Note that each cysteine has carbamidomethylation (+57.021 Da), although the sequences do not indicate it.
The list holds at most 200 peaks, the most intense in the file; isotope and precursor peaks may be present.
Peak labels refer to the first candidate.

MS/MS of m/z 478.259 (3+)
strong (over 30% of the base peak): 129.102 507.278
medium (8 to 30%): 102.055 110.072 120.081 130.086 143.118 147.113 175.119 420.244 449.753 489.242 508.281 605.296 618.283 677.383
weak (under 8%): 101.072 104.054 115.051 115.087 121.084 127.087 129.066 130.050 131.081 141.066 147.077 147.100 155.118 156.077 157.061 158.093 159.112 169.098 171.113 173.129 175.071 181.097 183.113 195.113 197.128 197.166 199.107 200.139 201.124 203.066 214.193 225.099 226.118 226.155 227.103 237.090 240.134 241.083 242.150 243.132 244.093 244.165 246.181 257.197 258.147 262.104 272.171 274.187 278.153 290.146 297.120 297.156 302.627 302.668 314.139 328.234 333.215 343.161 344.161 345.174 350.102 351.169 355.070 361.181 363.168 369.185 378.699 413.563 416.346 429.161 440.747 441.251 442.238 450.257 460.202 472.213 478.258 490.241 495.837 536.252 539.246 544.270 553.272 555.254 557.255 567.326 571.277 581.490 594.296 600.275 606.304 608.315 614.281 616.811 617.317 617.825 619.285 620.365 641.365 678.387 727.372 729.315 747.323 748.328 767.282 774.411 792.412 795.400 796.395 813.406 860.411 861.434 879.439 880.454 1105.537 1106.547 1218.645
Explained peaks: 102.055 (E immonium); 129.102 (y1-H2O); 130.086 (y1-NH3); 147.113 (y1); 183.113 (b2-NH3); 200.139 (b2); 240.134 (int(GLS-H2O)); 244.093 (int(SSS-H2O)); 246.181 (y2); 258.147 (int(GLS)); 262.104 (int(SSS)); 328.234 (b3); 333.215 (y3); 345.174 (int(GLSS)); 369.185 (y11^3); 378.699 (b7^2); 420.244 (y4); 429.161 (int(PESD)); 478.258 (p^3); 507.278 (y5); 508.281 (y5+i); 544.270 (y11-H2O^2); 553.272 (y11^2); 594.296 (b12^2); 608.315 (y12-H2O^2); 617.317 (y12^2); 620.365 (y6); 641.365 (b6); 677.383 (y7); 678.387 (y7+i); 774.411 (y8-H2O); 792.412 (y8); 795.400 (b8-H2O); 813.406 (b8); 861.434 (y9-H2O); 879.439 (y9); 1105.537 (y11); 1106.547 (y11+i)
ID: AKKPESDGLSSSVK (confidence 0.99)
Formula: C60H105N17O23
Matched intensity: 47%
Protein: AP-2 complex subunit alpha (EmuJ_001050200, A0A068YKU8)
Species: Echinococcus multilocularis
Residues whose order the peaks leave open: A1-K2, P4-E5

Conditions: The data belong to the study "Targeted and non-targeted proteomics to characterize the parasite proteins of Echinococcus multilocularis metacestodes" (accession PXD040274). Organism of origin: Echinococcus multilocularis. Sample details: material: metacestode vesicle tissue; method: nanoLC C18, Q Exactive, data-dependent label-free. The protein sample was treated with trypsin for digestion. Precursors were fragmented using HCD.